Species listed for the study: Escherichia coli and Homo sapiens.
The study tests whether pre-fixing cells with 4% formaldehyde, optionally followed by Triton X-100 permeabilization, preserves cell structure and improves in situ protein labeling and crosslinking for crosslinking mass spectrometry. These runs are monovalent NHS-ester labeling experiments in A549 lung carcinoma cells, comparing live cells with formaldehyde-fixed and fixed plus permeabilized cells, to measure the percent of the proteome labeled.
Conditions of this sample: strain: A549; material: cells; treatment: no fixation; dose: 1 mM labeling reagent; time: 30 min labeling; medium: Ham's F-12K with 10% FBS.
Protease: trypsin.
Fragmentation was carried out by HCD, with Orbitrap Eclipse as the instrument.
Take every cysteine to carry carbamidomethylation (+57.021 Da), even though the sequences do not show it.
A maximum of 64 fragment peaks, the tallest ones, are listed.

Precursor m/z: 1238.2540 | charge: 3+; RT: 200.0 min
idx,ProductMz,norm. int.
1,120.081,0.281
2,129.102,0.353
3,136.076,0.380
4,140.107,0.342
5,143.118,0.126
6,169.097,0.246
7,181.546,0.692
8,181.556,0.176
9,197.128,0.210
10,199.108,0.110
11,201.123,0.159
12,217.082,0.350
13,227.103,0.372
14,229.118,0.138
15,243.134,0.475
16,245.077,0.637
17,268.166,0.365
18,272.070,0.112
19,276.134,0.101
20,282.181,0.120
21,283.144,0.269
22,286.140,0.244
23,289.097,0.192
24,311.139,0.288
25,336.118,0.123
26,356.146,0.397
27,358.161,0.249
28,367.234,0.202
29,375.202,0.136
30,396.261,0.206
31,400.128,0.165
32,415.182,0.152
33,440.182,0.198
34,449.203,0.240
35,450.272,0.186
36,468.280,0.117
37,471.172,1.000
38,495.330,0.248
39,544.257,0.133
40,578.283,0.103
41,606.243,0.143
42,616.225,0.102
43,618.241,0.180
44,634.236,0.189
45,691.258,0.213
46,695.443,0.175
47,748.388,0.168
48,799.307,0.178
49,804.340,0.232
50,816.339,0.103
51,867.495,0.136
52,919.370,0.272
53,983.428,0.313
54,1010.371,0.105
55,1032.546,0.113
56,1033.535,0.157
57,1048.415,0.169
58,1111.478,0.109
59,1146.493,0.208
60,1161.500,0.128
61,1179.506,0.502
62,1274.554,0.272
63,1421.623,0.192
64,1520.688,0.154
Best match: YFECQAK(prop)YGAFVKPAVVTVGDFPEEDYGLDEI
Chance of being right: 40%
Neutral mass: 3711.740 Da
Annotation:
y(10)	1179.506
b(2)	311.139
b(3)	440.182
b(6)	799.307
b(7)	983.428
b(8)	1146.493
b(10)	1274.554
b(11)	1421.623
b(12)	1520.688
y(2)-H2O	243.134
y(3)-H2O	358.161
y(10)-H2O	1161.500
a(2)	283.144
int(PAV)	268.166
int(GAF)	276.134
int(GLD)	286.140
int(DYG)	336.118
int(PEE)	356.146
int(PAVV)	367.234
int(GAFV)	375.202
int(VKPA)	396.261
int(GLDE)	415.182
int(DYGL)	449.203
int(PAVVT)	468.280
int(PEED)	471.172
int(CQAK(prop))	544.257
int(PEEDY)	634.236
int(PEEDYG)	691.258
imm F	120.081
imm Y	136.076